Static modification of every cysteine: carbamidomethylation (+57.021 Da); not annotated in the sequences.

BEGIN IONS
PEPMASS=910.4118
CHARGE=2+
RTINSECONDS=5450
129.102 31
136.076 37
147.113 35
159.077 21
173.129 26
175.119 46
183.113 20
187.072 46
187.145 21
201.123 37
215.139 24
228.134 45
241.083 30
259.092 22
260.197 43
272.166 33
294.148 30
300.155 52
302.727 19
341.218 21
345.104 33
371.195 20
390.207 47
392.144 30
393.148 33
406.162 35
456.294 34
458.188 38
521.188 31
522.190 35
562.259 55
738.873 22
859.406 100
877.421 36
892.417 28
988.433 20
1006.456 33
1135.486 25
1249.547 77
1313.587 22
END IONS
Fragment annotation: {"175.119": "y1 +R", "390.207": "y3 +QS", "562.259": "y5 +GD", "877.421": "y7 +W[Oxidation]I", "1006.456": "y8 +E", "1135.486": "y9 +E", "1249.547": "y10 +N", "228.134": "b2 +IN", "458.188": "b4 +DD", "859.406": "y7-H2O", "988.433": "y8-H2O", "345.104": "internal NDD"}
Proposed peptide: INDDINEEW[Oxidation]IGDQSR
Probability: 75%
Competing matches: something else (25%)

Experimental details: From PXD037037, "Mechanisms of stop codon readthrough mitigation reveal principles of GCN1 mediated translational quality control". The study's record names Caenorhabditis elegans and Homo sapiens. Peptides were produced with trypsin as the protease. Instrument = Q Exactive HF; fragmentation = HCD.